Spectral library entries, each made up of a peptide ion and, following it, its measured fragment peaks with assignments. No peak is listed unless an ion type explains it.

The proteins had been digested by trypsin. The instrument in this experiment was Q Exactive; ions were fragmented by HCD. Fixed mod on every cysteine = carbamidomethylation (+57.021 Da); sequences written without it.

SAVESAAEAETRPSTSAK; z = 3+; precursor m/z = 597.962
-----
129.10 / 8 y1-H2O;
130.09 / 3 y1-NH3;
131.08 / 35 a2;
143.12 / 7 internal AV-CO;
147.11 / 10 y1;
159.08 / 42 b2;
171.11 / 5 internal AV;
201.09 / 4 internal AE;
201.12 / 17 y2-NH3;
218.15 / 5 y2;
229.12 / 19 internal VE;
230.11 / 3 internal SAA;
240.13 / 2 b3-H2O;
258.14 / 20 b3;
270.11 / 5 internal ESA-H2O;
288.12 / 5 internal ESA;
298.14 / 2 internal VES-H2O;
305.18 / 3 y3;
316.15 / 2 internal VES;
359.15 / 5 internal ESAA;
387.19 / 2 b4;
524.28 / 12 y10++;
588.80 / 9 y11++;
590.31 / 11 y6;
624.31 / 30 y12++;
659.83 / 31 y13++;
694.34 / 8 y14-H2O++;
703.35 / 100 y14++;
746.42 / 2 y7;
758.86 / 23 y15-H2O++;
767.87 / 77 y15++;
808.40 / 2 y16-H2O++;
808.90 / 2 y16-NH3++;
817.40 / 28 y16++;
847.46 / 11 y8;
976.50 / 9 y9;
1047.54 / 15 y10;
1176.58 / 8 y11;
1247.62 / 4 y12
-----
Chance of being right: 99%

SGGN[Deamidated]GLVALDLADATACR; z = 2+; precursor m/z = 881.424
-----
127.05 / 5 b2-H2O;
143.12 / 4 internal GL-CO;
157.13 / 6 internal AL-CO;
171.11 / 4 internal GL;
173.09 / 6 internal AT;
175.12 / 14 y1;
185.13 / 6 internal AL;
286.14 / 6 internal N[Deamidated]GL;
356.12 / 6 b5-H2O;
374.13 / 14 b5;
406.19 / 8 y3;
459.22 / 18 a6;
469.20 / 22 b6-H2O;
487.21 / 21 b6;
507.23 / 8 y4;
568.27 / 11 b7-H2O;
578.27 / 20 y5;
586.28 / 15 b7;
639.31 / 8 b8-H2O;
657.32 / 9 b8;
693.30 / 16 y6;
752.40 / 4 b9-H2O;
764.34 / 27 y7;
872.43 / 5 p-H2O++;
877.42 / 23 y8;
992.45 / 44 y9;
1105.53 / 46 y10;
1176.57 / 100 y11;
1275.64 / 48 y12;
1388.72 / 6 y13
-----
Chance of being right: 95%

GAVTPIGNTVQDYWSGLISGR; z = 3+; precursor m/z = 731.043
-----
159.09 / 49 imm(W);
175.12 / 44 y1;
200.14 / 21 a3;
228.13 / 48 b3;
232.14 / 11 y2;
258.14 / 18 internal SGL;
268.17 / 12 internal PIG;
273.12 / 15 internal GNT;
284.20 / 11 internal GLI;
319.17 / 25 y3;
329.18 / 34 b4;
386.20 / 10 internal IGNT;
432.26 / 28 y4;
545.34 / 12 y5;
602.37 / 55 y6;
689.40 / 100 y7;
875.47 / 54 y8;
923.46 / 14 y17-NH3++;
931.97 / 14 y17++;
1153.58 / 31 b12;
1281.62 / 19 y11;
1316.65 / 12 b13
-----
Chance of being right: 99%